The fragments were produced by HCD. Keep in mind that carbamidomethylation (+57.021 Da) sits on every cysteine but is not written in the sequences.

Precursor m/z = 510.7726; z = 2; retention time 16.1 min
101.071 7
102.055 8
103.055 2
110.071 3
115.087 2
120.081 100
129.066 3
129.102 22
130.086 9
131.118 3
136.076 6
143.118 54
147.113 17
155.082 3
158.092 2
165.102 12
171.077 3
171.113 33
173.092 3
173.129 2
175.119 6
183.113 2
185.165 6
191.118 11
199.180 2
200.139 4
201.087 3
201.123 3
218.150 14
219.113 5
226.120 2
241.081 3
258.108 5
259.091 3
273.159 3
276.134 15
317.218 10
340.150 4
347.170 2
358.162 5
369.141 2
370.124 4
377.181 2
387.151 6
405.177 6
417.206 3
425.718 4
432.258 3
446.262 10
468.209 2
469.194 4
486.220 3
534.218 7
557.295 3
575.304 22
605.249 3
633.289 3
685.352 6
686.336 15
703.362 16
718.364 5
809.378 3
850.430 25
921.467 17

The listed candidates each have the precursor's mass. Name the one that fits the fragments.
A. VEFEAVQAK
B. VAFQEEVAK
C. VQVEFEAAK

Which one? B, VAFQEEVAK. Number of matched b and y ions: 3 for A, 10 for B and 3 for C.

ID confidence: 99%
Ion assignments: imm Q (101.071), imm E (102.055), imm F (120.081), y1-H2O (129.102), y1-NH3 (130.086), a2 (143.118), y1 (147.113), b2 (171.113), internal AF-CO (191.118), y2-H2O (200.139), y2-NH3 (201.123), y2 (218.150), internal AF (219.113), internal EE-H2O (241.081), internal QE (258.108), internal EE (259.091), internal FQ (276.134), y3 (317.218), internal EEV-H2O (340.150), internal AFQ (347.170), internal EEV (358.162), internal QEE-H2O (369.141), internal QEE (387.151), internal FQE (405.177), y7-NH3^2+ (417.206), y7^2+ (425.718), y4 (446.262), internal QEEV (486.220), internal FQEE (534.218), y5-H2O (557.295), y5 (575.304), y6-H2O (685.352), y6-NH3 (686.336), y6 (703.362), y7 (850.430), y8 (921.467)